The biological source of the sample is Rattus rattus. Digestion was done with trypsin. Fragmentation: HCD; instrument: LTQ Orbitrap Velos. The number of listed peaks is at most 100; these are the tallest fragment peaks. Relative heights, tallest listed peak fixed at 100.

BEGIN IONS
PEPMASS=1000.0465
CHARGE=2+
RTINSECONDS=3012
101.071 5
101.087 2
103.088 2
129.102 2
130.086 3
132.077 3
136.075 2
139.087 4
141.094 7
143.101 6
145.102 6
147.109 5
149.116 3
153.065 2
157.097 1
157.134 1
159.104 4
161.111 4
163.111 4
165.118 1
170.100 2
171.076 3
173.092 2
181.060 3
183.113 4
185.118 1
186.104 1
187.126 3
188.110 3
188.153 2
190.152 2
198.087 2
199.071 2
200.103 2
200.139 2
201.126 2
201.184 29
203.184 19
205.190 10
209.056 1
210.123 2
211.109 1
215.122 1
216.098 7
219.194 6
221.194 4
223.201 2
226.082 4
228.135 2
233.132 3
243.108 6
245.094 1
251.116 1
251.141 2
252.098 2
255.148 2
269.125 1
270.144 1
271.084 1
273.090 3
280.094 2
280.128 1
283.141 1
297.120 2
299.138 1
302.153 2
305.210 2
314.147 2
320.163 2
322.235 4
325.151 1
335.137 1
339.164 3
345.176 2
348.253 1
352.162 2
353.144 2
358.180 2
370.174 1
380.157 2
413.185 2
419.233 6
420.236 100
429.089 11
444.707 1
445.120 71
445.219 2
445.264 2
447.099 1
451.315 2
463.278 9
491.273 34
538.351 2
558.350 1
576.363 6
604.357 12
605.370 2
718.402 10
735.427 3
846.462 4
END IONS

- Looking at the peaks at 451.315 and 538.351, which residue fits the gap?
  The residue mass of serine (S) is 87.032, which matches the gap of 87.036.

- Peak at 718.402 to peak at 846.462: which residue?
  That is a gap of 128.060, so it matches glutamine (Q) (residue mass 128.059).

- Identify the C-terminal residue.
  The residue is lysine (K).

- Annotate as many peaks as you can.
  420.236,b1
491.273,b2
604.357,b3
718.402,b4
463.278,a2
576.363,a3
101.071,imm. Q
846.462,b5
305.210,intact tag
451.315,y1
314.147,internal NQA
605.370,b3 M+1
538.351,y2

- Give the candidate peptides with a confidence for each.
  [iTRAQ8plex]-DALNQATSQVESK[iTRAQ8plex]
Estimated confidence: very high, 99%

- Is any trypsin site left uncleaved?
  No missed sites.

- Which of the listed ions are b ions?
  b1, b2, b3, b4 and b5.